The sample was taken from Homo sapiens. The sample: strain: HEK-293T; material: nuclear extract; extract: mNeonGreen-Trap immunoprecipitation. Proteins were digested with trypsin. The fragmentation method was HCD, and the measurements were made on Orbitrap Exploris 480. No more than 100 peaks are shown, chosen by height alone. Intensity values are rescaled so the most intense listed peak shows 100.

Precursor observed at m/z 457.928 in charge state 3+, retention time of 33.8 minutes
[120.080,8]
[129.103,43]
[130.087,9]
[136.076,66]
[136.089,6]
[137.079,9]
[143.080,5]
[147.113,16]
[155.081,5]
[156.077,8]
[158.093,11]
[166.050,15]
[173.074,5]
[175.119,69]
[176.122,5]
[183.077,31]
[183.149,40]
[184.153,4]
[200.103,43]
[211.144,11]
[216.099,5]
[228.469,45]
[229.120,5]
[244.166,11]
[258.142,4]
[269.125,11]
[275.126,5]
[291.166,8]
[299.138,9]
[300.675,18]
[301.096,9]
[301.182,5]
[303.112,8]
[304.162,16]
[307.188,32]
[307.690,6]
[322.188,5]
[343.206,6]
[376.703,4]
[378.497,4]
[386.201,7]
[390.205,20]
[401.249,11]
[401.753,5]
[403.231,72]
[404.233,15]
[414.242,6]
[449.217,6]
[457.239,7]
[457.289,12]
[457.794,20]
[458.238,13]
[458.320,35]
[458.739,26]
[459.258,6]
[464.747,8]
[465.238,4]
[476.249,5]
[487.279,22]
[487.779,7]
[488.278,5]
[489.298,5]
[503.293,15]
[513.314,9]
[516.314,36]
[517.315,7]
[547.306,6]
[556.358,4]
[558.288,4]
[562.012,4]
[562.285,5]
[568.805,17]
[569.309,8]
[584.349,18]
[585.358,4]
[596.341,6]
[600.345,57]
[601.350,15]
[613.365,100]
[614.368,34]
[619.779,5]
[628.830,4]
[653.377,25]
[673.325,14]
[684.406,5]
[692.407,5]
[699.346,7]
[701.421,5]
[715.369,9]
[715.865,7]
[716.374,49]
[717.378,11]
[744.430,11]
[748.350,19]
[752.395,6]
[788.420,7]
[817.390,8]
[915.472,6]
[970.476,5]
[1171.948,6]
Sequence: GRLSVASTPISQR (prob. 0.99)
Share of listed intensity explained: 19%; Backbone bonds with an ion: 7 of 12; From protein: Nucleolar and spindle-associated protein 1 (NUSAP1, Q9BXS6); Precursor neutral mass: 1370.762 Da; Order taken from the database: G1-S4, S7-T8, S11-Q12
Explained peaks: y1-NH3 158.093, y1 175.119, y1+i 176.122, int. SVA 258.142, y5^2 300.675, y7-NH3^2 386.201, y3 390.205, b4 414.242, y4 503.293, b5 513.314, a6 556.358, b6 584.349, y5 600.345, y5+i 601.350, b7-H2O 653.377, y7 788.420